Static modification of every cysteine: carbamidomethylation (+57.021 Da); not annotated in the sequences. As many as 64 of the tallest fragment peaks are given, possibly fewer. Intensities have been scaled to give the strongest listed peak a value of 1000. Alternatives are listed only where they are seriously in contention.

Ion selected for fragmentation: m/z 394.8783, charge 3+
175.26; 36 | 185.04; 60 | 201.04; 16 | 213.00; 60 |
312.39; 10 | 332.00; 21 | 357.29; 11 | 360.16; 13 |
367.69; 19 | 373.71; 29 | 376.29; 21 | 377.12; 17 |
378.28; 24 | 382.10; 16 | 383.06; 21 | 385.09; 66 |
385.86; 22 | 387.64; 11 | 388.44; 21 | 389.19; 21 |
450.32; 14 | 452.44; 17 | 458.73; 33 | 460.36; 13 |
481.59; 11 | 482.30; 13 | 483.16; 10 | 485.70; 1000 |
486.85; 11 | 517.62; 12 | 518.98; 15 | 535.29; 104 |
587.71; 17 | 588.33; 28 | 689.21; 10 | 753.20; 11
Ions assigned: 485.70 y8^2 | 535.29 y9^2 +V | 213.00 b2 +LV | 185.04 a2 | 389.19 precursor-H2O^3
Ranked matches: {"LVANKYM[Oxidation]EAK": 0.99}
Precursor error: +1.4 ppm | Share of listed intensity explained: 68% | Backbone bonds with an ion: 2 of 9 | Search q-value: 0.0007 | Taxon: Trichococcus patagoniensis | Neutral mass: 1181.613 Da

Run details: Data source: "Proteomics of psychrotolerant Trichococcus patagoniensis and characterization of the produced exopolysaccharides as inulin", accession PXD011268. Sample species: Trichococcus patagoniensis. The sample: strain: DSM 18806T; material: cells; treatment: growth at 30 °C; extract: French press lysate, in-gel tryptic digest; fraction: gel slice d. Digestion was done with trypsin. MS/MS on LTQ Orbitrap, fragmentation by CID. MS2 resolution: low (0.5 m/z tolerance).